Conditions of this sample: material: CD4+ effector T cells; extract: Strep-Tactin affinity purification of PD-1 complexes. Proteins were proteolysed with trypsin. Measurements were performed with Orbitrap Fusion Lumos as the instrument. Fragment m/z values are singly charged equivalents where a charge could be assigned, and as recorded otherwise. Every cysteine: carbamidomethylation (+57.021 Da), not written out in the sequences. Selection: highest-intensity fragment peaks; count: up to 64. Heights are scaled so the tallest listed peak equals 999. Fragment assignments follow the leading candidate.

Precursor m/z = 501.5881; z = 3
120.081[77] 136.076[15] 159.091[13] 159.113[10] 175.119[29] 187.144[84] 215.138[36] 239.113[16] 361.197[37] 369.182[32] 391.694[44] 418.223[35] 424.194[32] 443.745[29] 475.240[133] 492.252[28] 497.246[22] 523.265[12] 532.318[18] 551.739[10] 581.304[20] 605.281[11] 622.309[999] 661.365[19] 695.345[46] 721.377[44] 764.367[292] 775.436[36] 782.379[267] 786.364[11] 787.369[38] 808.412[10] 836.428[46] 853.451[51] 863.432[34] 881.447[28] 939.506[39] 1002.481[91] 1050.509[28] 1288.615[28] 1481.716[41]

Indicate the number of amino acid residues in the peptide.
13 amino acid residues.

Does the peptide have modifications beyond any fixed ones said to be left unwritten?
None to report.

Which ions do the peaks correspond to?
175.119 y1 +R, 361.197 y2 +W, 475.240 y3 +N, 622.309 y4 +F, 721.377 y5 +V, 808.412 y6 +S, 497.246 y8²⁺ +AN, 1050.509 y9 +G, 1288.615 y11 +TH, 215.138 b2 +TL, 581.304 b6, 695.345 b7 +N, 782.379 b8 +S, 391.694 b8²⁺, 881.447 b9 +V, 605.281 y4-NH3, 492.252 b5-H2O, 764.367 b8-H2O, 863.432 b9-H2O, 187.144 a2, 853.451 a9, 239.113 TH internal, 120.081 imm(F), 159.091 imm(W)

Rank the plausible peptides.
TLTHGANSVFNWR, probability 99%

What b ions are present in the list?
b2, b6, b7, b8 and b9.